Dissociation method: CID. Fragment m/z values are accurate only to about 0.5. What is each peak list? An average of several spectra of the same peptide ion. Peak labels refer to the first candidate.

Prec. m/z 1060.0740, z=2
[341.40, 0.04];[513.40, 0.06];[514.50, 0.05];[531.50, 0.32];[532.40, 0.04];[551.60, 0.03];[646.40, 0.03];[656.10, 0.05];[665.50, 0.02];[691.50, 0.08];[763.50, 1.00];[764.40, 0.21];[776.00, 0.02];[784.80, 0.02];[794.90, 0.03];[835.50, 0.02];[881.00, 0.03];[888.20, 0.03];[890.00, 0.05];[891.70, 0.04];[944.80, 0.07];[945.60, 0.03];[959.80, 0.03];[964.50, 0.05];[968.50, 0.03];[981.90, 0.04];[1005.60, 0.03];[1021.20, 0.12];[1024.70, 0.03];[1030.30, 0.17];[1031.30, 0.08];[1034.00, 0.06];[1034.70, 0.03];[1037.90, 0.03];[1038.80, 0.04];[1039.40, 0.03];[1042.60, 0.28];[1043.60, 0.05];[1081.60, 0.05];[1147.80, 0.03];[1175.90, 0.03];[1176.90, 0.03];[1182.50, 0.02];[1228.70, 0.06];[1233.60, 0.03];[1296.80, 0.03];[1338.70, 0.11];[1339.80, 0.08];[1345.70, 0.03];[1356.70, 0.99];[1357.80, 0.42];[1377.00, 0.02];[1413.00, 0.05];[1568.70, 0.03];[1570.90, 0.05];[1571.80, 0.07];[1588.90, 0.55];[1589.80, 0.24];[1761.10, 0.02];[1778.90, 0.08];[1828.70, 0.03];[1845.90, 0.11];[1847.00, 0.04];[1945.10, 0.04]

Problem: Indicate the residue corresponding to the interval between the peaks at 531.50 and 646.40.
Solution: The gap comes to 114.90. The residue that fits is aspartate (D), residue mass 115.03.

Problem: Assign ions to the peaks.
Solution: y4 = 531.50, y5 +D = 646.40, y9 = 1081.60, y10 +F = 1228.70, y11 +K = 1356.70, y13 +PD = 1568.70, y15 +PL = 1778.90, y15(2+) = 890.00, y17(2+) +LR = 1024.70, b3 +ALR = 341.40, b5 +PL = 551.60, b7 +PD = 763.50, b8 +K = 891.70, b9 +F = 1038.80, b10 +H = 1175.90, b12 +GL = 1345.70, b14 +QD = 1588.90, b16 +QE = 1845.90, b17 +V = 1945.10, y4-H2O = 513.40, y11-H2O = 1338.70, b14-H2O = 1570.90, b14-NH3 = 1571.80, a10 = 1147.80, y4 13C = 532.40, b7 13C = 764.40, b10 13C = 1176.90, y11 13C = 1357.80, b14 13C = 1589.80, b16 13C = 1847.00

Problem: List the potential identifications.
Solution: ALRPLPDKFHGLQDQEVR (very high, 99%)

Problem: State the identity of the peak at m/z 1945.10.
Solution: The signal at m/z 1945.10 corresponds to b17, namely the first 17 residues (ALRPLPDKFHGLQDQEV), charge 1+.

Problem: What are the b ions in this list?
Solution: b3, b5, b7, b8, b9, b10, b12, b14, b16 and b17.